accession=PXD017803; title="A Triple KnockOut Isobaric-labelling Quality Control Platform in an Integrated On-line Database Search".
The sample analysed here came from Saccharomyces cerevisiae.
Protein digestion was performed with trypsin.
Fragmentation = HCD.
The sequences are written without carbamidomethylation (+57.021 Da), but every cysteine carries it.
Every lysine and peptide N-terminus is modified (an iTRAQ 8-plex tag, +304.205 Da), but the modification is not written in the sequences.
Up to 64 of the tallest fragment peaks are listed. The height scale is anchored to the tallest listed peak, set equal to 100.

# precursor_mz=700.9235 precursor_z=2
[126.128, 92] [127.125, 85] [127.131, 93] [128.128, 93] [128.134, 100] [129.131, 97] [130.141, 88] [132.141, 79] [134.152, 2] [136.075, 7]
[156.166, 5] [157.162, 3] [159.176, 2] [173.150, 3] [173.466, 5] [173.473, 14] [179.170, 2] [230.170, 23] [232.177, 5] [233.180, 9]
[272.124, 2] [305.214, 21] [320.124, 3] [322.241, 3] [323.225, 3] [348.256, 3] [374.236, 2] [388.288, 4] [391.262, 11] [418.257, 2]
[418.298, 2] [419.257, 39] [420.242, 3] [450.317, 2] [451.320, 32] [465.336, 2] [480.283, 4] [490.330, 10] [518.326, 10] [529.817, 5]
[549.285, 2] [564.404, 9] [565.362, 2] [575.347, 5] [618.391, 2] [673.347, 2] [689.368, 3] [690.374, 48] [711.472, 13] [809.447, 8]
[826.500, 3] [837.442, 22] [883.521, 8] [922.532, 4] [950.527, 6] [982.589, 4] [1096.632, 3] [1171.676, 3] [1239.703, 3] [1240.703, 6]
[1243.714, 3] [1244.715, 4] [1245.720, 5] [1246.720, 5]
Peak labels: int. VGD at 272.124, cleaved tag at 305.214, int. GDF at 320.124, a(1) at 391.262, b(1) at 419.257, y(1) at 451.320, a(2) at 490.330, b(2) at 518.326, y(2) at 564.404, b(3) at 575.347, b(4)-NH3 at 673.347, b(4) at 690.374, y(3) at 711.472, a(5) at 809.447, y(4) at 826.500, b(5) at 837.442, y(5) at 883.521, a(6) at 922.532, b(6) at 950.527, y(6) at 982.589
ID: NVGDFIK (prob. 0.99)
Formula: C50[13C]14H105N15[15N]2O17
Share of listed intensity explained: 23%
Bonds covered: 6 of 6
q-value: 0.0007
Protein: Dihydrolipoyllysine-residue succinyltransferase component of 2-oxoglutarate dehydrogenase complex, mitochondrial (KGD2, P19262)
Position in protein: 96-102
Taxon: Saccharomyces cerevisiae